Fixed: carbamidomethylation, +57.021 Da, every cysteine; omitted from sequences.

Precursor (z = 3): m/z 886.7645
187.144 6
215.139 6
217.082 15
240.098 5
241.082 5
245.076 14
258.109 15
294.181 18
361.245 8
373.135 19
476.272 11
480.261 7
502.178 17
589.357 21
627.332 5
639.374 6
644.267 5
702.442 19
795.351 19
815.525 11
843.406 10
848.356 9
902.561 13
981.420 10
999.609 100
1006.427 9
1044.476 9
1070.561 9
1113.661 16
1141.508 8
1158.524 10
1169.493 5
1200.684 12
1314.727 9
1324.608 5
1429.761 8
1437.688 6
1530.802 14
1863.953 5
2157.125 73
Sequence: DEQEPPVWFTDNSNPSLILDTIK [strong]
Theoretical neutral mass: 2657.2861 Da
Precursor error: -5.4 ppm
Explained intensity: 84%
Bonds covered: 16 of 22
Neutral mass: 2657.272 Da
Cleavage: one end was not made by the enzyme
Residues whose order the peaks leave open: D1-E2, P5-V7, W8-F9, T21-K23
Peak labels:
361.245 y3 +TIK
476.272 y4 +D
589.357 y5 +L
702.442 y6 +I
815.525 y7 +L
902.561 y8 +S
999.609 y9 +P
1113.661 y10 +N
1200.684 y11 +S
1314.727 y12 +N
1429.761 y13 +D
1530.802 y14 +T
1863.953 y16 +WF
2157.125 y19 +PPV
245.076 b2 +DE
373.135 b3 +Q
502.178 b4 +E
795.351 b7 +PPV
1070.561 y19-NH3^2+
217.082 a2
187.144 internal TI-CO
215.139 internal TI
240.098 internal EQ-H2O
258.109 internal EQ
294.181 internal PPV
480.261 internal PPVW
627.332 internal PPVWF
639.374 internal PSLILD

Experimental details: The material is from Sordaria macrospora. Experimental condition: strain: R19027 (wild type); genotype: wild type; genome: PRJNA391581; material: mycelium; time: 7 days; medium: BMM liquid medium; method: trypsin digestion, pH 8. Digestion of the proteins employed trypsin.